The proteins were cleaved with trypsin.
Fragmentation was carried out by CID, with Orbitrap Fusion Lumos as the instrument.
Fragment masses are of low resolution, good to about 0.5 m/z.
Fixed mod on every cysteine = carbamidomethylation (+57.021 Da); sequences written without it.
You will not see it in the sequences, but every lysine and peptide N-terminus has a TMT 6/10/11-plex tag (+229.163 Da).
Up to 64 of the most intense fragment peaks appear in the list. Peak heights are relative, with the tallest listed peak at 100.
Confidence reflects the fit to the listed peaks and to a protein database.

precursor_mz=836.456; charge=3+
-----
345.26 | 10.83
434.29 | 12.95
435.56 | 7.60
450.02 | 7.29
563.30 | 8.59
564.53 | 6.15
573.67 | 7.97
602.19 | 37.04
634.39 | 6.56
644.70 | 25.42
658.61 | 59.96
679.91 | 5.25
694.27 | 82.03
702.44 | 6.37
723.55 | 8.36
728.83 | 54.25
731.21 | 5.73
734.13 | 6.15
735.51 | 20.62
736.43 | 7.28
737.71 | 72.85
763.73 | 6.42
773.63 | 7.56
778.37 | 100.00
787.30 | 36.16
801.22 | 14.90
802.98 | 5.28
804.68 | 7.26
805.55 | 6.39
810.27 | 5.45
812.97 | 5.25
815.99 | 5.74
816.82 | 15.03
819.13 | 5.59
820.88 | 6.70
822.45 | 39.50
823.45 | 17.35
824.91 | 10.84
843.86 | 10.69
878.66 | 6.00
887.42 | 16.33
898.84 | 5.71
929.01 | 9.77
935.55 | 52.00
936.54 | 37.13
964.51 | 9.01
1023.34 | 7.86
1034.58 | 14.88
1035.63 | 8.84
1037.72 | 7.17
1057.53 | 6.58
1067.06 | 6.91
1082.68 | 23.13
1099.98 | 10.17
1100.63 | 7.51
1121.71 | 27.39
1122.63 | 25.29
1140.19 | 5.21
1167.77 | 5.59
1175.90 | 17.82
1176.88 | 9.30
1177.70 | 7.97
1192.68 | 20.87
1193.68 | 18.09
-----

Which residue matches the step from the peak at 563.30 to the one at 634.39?
Spacing 71.09 -> alanine (A), residue mass 71.04.

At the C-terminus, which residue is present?
It is arginine (R).

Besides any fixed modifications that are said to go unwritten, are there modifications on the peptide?
No, there is none to report.

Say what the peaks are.
mz,ion
345.26,b1
434.29,y4
450.02,b4++
563.30,y5
602.19,b7++
634.39,y6
658.61,b8++
694.27,b9++
702.44,b2
735.51,y7
736.43,y7 isotope
737.71,b10++
787.30,b11++
822.45,y8
823.45,y8 isotope
843.86,b12++
887.42,b13++
935.55,y9
936.54,y9 isotope
1034.58,y10
1035.63,y10 isotope
1037.72,b16++
1121.71,y11
1192.68,y12
1193.68,y12 isotope

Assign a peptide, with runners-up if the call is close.
1) DKPVSCGLASVISTAEGTTR (99%)

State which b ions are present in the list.
b1, b2, b4, b7, b8, b9, b10, b11, b12, b13 and b16.

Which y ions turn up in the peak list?
y4, y5, y6, y7, y8, y9, y10, y11 and y12.